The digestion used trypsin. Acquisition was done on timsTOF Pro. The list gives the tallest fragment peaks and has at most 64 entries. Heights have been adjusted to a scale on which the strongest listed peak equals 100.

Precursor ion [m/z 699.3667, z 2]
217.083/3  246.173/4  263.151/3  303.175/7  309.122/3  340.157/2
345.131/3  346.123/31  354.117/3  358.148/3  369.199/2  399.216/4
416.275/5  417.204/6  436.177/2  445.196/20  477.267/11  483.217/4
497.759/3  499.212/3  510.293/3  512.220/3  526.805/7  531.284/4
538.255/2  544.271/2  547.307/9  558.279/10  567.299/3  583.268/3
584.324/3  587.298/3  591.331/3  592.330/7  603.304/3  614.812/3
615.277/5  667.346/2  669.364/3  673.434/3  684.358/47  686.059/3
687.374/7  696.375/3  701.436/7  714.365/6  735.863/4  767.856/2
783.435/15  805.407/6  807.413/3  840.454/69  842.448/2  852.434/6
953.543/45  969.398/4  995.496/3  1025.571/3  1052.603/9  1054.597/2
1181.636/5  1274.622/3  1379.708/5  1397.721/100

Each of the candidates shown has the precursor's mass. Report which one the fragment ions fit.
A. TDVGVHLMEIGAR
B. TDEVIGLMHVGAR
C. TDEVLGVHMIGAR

Chosen: C (TDEVLGVHMIGAR). Count the b and y ions that match: 5 for A, 13 for B and 16 for C.

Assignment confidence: 0.99
Interpreted peaks:
- 1397.721: p
- 840.454: y8
- 684.358: y6
- 953.543: y9
- 346.123: b3
- 445.196: b4
- 783.435: y7
- 477.267: y9++
- 558.279: b5
- 547.307: y5
- 1052.603: y10
- 303.175: y3
- 526.805: y10++
- 417.204: b8-H2O++
- 714.365: b7
- 1181.636: y11
- 591.331: y11++
- 603.304: b12-H2O++
- 217.083: b2
- 667.346: y6-NH3